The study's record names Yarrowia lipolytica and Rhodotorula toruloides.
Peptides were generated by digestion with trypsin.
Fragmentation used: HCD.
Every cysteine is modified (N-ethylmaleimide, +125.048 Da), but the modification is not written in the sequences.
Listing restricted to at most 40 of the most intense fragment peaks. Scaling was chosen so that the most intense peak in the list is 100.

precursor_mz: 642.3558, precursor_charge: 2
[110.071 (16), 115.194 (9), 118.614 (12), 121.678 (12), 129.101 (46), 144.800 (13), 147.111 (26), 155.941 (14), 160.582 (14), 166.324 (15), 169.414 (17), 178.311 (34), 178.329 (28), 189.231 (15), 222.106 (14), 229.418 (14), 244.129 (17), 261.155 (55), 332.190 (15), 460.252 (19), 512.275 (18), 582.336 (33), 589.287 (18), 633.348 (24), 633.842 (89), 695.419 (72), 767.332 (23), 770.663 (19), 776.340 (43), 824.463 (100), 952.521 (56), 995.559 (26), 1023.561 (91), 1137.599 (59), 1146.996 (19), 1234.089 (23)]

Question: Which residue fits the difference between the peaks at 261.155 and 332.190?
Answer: A difference of 71.035 is observed; it matches alanine (A), residue mass 71.037.

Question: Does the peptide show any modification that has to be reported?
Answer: No modifications to list.

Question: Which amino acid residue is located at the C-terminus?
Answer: K = lysine.

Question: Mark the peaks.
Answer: y1 at 147.111, y2 at 261.155, y3 at 332.190, y4 at 460.252, y5 at 589.287, b6 at 582.336, b7 at 695.419, b8 at 824.463, b9 at 952.521, b10 at 1023.561, b10++ at 512.275, b11 at 1137.599, y1-H2O at 129.101, y2-NH3 at 244.129, a10 at 995.559, p-H2O++ at 633.348, p-NH3++ at 633.842

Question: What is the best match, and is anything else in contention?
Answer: RLSGPALEQANK
Posterior probability: 0.99